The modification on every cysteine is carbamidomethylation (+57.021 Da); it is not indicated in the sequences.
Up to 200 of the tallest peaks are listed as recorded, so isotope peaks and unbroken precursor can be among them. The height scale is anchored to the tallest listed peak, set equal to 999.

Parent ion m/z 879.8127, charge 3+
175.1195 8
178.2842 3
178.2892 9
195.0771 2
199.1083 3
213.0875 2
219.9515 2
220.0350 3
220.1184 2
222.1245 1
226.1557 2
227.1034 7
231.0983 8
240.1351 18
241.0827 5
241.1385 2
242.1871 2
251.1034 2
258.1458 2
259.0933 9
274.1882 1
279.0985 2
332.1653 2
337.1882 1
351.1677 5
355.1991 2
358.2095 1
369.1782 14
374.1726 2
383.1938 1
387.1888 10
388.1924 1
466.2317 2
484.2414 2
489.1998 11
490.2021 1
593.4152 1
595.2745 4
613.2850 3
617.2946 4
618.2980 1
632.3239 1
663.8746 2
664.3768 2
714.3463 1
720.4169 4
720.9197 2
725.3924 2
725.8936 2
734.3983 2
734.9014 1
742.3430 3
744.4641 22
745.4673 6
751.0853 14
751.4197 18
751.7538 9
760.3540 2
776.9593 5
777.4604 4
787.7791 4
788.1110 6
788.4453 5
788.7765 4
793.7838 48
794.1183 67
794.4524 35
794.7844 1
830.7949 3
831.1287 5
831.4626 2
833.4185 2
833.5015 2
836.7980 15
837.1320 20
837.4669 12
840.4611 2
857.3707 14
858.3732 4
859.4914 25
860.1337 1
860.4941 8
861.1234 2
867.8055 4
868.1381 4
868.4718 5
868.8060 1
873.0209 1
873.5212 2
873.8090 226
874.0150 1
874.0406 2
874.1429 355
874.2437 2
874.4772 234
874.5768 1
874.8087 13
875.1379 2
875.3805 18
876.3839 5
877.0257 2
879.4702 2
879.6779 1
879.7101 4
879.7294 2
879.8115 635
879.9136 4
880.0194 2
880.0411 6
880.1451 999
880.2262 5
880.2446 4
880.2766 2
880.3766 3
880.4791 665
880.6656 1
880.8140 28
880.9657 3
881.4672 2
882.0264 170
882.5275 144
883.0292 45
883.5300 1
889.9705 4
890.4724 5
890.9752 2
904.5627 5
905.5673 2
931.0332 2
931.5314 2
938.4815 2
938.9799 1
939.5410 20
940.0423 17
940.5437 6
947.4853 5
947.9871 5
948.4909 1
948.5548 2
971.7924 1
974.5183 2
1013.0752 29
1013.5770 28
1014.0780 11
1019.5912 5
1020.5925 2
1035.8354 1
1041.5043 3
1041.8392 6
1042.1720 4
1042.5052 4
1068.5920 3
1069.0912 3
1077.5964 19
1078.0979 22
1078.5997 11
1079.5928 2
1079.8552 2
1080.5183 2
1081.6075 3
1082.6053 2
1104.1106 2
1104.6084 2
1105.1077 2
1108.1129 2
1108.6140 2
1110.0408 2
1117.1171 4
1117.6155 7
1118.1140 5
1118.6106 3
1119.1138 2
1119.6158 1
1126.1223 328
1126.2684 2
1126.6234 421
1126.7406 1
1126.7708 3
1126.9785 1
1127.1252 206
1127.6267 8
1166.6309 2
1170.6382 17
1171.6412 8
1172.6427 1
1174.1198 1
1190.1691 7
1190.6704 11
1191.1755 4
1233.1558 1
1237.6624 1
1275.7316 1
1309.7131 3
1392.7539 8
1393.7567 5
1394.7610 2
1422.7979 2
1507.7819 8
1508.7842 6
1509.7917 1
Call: EEKPEFDPILLRPVDDLE[Methyl]LTVR
Conf.: likely
Measured neutral mass: 2636.416 Da
Matched peaks:
175.1195	y(1)
199.1083	int. PE-CO
213.0875	int. DP
226.1557	int. KP
227.1034	int. PE
231.0983	a(2)
240.1351	int. EK-H2O
241.0827	b(2)-H2O
241.1385	int. EK-H2O 13C
258.1458	int. EK
259.0933	b(2)
274.1882	y(2)
337.1882	int. EKP-H2O
355.1991	int. EKP
358.2095	y(3)-NH3
369.1782	b(3)-H2O
374.1726	int. PEF
387.1888	b(3)
388.1924	b(3) 13C
466.2317	b(4)-H2O
484.2414	b(4)
489.1998	int. PEFD
490.2021	int. PEFD 13C
593.4152	int. PILLR
595.2745	b(5)-H2O
613.2850	b(5)
663.8746	y(11)^2
664.3768	y(11)^2 13C
720.4169	y(12)^2
720.9197	y(12)^2 13C
725.3924	b(12)-H2O^2
725.8936	b(12)-H2O^2 13C
734.3983	b(12)^2
734.9014	b(12)^2 13C
742.3430	b(6)-H2O
744.4641	y(6)
745.4673	y(6) 13C
751.0853	y(19)^3
751.4197	y(19)^3 13C
751.7538	y(19)^3 13C2
760.3540	b(6)
776.9593	y(13)^2
777.4604	y(13)^2 13C
793.7838	y(20)^3
794.1183	y(20)^3 13C
794.4524	y(20)^3 13C2
794.7844	y(20)^3 13C3
833.5015	y(14)^2
836.7980	y(21)^3
837.1320	y(21)^3 13C
837.4669	y(21)^3 13C2
857.3707	b(7)-H2O
858.3732	b(7)-H2O 13C
859.4914	y(7)
860.4941	y(7) 13C
873.0209	y(15)-H2O^2
873.5212	y(15)-NH3^2
873.8090	prec-H2O^3
874.0150	y(15)-NH3^2 13C
874.1429	prec-H2O^3 13C
874.4772	prec-H2O^3 13C2
874.8087	prec-H2O^3 13C3
875.3805	b(7)
876.3839	b(7) 13C
879.8115	prec^3
882.0264	y(15)^2
882.5275	y(15)^2 13C
883.0292	y(15)^2 13C2
883.5300	y(15)^2 13C3
889.9705	b(15)^2
890.4724	b(15)^2 13C
890.9752	b(15)^2 13C2
931.0332	y(16)-NH3^2
931.5314	y(16)-NH3^2 13C
938.4815	b(16)-H2O^2
938.9799	b(16)-H2O^2 13C
939.5410	y(16)^2
940.0423	y(16)^2 13C
940.5437	y(16)^2 13C2
947.4853	b(16)^2
947.9871	b(16)^2 13C
948.4909	b(16)^2 13C2
974.5183	y(8)
1013.0752	y(17)^2
1013.5770	y(17)^2 13C
1014.0780	y(17)^2 13C2
1068.5920	y(18)-H2O^2
1069.0912	y(18)-H2O^2 13C
1077.5964	y(18)^2
1078.0979	y(18)^2 13C
1078.5997	y(18)^2 13C2
1117.1171	y(19)-H2O^2
1117.6155	y(19)-NH3^2
1118.1140	y(19)-NH3^2 13C
1118.6106	y(19)-NH3^2 13C2
1119.1138	y(19)-NH3^2 13C3
1126.1223	y(19)^2
1126.6234	y(19)^2 13C
1170.6382	y(10)
1171.6412	y(10) 13C
1172.6427	y(10) 13C2
1174.1198	b(20)-NH3^2
1190.1691	y(20)^2
1190.6704	y(20)^2 13C
1191.1755	y(20)^2 13C2
1309.7131	y(11)-NH3
1422.7979	y(12)-NH3

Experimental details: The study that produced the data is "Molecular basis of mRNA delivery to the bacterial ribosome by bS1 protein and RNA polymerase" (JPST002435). The sample under study is from Escherichia coli. Sample details: fraction: peptide SEC fraction 6. Digested with trypsin. Spectra were acquired by HCD fragmentation; the instrument was Orbitrap Fusion Lumos.